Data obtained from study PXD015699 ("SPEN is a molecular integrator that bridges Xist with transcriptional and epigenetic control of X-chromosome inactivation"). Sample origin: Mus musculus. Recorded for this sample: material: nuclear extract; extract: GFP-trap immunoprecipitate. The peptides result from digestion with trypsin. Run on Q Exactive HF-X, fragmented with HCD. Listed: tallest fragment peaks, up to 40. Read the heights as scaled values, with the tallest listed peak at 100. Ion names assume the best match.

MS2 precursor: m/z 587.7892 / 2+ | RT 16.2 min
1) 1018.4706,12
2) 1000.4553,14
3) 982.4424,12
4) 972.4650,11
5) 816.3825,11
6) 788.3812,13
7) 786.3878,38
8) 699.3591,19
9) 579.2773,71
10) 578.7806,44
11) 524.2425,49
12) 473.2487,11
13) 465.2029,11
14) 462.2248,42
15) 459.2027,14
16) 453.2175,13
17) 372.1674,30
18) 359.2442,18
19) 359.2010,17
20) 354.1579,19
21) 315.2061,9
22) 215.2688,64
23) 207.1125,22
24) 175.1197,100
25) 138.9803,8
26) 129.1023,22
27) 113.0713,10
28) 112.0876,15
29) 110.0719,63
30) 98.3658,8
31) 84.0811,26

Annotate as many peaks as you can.
175.12 (y(1)), 359.20 (y(3)), 473.25 (y(4)), 372.17 (b(3)), 459.20 (b(4)), 816.38 (b(7)), 1000.46 (b(9)), 699.36 (y(6)-NH3), 786.39 (y(7)-NH3), 462.22 (y(8)-NH3++), 354.16 (b(3)-H2O), 982.44 (b(9)-H2O), 207.11 (a(2)), 788.38 (a(7)), 972.47 (a(9)), 578.78 (parent-H2O++), 579.28 (parent-NH3++), 110.07 (immonium H), 112.09 (immonium R-NH3)

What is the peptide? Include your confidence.
SFHSSRNPSR
Probability: 0.99